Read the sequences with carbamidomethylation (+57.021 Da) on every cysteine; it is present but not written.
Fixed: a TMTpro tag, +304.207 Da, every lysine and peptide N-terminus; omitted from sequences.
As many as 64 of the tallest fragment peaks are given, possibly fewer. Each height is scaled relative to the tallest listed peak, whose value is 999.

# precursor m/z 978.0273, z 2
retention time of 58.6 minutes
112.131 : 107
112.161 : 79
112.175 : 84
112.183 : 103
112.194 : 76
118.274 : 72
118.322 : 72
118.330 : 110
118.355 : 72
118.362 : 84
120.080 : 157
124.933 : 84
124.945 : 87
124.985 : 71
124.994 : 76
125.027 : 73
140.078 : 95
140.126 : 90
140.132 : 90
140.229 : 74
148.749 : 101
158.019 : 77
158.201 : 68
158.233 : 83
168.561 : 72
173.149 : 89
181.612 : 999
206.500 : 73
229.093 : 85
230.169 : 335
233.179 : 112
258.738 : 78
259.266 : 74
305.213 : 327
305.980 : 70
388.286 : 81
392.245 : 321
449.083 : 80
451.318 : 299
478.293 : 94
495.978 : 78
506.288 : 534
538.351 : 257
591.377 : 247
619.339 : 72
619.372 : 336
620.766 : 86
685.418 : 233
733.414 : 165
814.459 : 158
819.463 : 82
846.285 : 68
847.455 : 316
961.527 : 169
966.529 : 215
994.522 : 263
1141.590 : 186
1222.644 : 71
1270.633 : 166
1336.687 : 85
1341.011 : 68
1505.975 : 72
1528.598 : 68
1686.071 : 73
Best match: SNINNFFEFSK
Match probability: 99%
Mods: only the fixed ones; Molecular formula: C78[13C]14H137N17[15N]4O25; Theoretical neutral mass: 1954.0446 Da; Bonds covered: 10 of 10; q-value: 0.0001; Taxon: Homo sapiens; Observed mass: 1954.040 Da; Stretches of unproven order: none
Fragment annotation:
451.318	y(1)
538.351	y(2)
685.418	y(3)
814.459	y(4)
961.527	y(5)
1222.644	y(7)
1336.687	y(8)
392.245	b(1)
506.288	b(2)
619.372	b(3)
733.414	b(4)
847.455	b(5)
994.522	b(6)
1141.590	b(7)
1270.633	b(8)
478.293	a(2)
591.377	a(3)
819.463	a(5)
966.529	a(6)
229.093	internal NN
120.080	imm. F
305.213	intact tag

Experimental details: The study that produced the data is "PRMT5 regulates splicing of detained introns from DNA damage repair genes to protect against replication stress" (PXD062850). Sample: Homo sapiens. The digesting enzyme was trypsin. Note that the data were acquired on Orbitrap Eclipse with HCD fragmentation.